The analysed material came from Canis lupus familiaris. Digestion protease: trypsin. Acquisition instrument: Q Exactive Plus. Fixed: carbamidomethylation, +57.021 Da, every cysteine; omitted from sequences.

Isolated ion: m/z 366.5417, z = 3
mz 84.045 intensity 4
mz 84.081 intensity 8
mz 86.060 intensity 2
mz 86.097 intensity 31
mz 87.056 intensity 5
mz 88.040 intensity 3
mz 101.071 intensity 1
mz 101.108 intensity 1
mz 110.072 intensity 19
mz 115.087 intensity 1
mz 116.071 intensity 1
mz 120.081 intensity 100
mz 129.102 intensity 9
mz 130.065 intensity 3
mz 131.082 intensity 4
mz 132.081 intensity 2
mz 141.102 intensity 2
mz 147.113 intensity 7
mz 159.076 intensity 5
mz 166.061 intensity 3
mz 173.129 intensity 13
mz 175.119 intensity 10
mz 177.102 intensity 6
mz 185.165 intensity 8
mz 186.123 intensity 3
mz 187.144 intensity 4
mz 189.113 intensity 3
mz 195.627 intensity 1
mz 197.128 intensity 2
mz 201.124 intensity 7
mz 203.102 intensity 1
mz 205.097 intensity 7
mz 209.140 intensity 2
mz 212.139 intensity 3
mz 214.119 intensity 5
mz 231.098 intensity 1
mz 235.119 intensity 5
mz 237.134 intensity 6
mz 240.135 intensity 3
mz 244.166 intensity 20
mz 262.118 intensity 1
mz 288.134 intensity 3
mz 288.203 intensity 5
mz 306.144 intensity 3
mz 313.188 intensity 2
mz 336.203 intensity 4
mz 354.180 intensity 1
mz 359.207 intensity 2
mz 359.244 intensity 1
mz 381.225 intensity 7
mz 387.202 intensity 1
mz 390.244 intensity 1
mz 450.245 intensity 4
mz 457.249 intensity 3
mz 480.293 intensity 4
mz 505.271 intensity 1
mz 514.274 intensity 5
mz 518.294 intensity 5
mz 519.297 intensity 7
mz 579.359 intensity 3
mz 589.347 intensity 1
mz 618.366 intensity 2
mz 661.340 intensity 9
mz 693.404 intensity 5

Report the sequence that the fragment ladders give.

Precursor neutral mass is 1096.603 Da (m/z 366.5417, charge state 3+).

y ions in order from the C-terminus, measured from water plus a proton (19.018):
y1 147.113: +128.095 = K
y2 244.166: +97.053 = P
y3 381.225: +137.059 = H
y4 480.293: +99.068 = V
y5 579.359: +99.066 = V
y6 693.404: +114.045 = N
MH+ - last y ion: 404.21 = a stretch that the mass alone does not identify

b ladder, read from the N-terminal end, beginning with a proton (1.007):
b2 205.097: +204.090 = possibly F + G
b3 306.144: +101.047 = T

Between the cleavages of b 306.144 and y 693.404, by the precursor mass: 99.07 = V

Together the steps give {204.090}TVNVVHPK, with each open stretch written as its mass.

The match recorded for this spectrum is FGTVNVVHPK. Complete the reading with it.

The gap of 204.090 is FG, calculated 204.090.
Whole peptide: calculated 1096.603 Da, measured 1096.603.

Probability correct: 0.99
Peak annotations: 84.081 [imm(K-NH3)]; 87.056 [imm(N)]; 101.108 [imm(K)]; 110.072 [imm(H)]; 120.081 [imm(F)]; 129.102 [y1-H2O+]; 131.082 [GT-CO internal]; 147.113 [y1+]; 159.076 [GT internal]; 173.129 [TV-CO internal]; 177.102 [a2+]; 186.123 [VN-CO internal]; 201.124 [TV internal]; 205.097 [b2+]; 209.140 [VH-CO internal]; 214.119 [VN internal]; 235.119 [HP internal]; 237.134 [VH internal]; 244.166 [y2+]; 288.134 [b3-H2O+]; 306.144 [b3+]; 313.188 [VNV internal]; 336.203 [VVH internal]; 381.225 [y3+]; 387.202 [b4-H2O+]; 450.245 [NVVH internal]; 480.293 [y4+]; 579.359 [y5+]; 693.404 [y6+]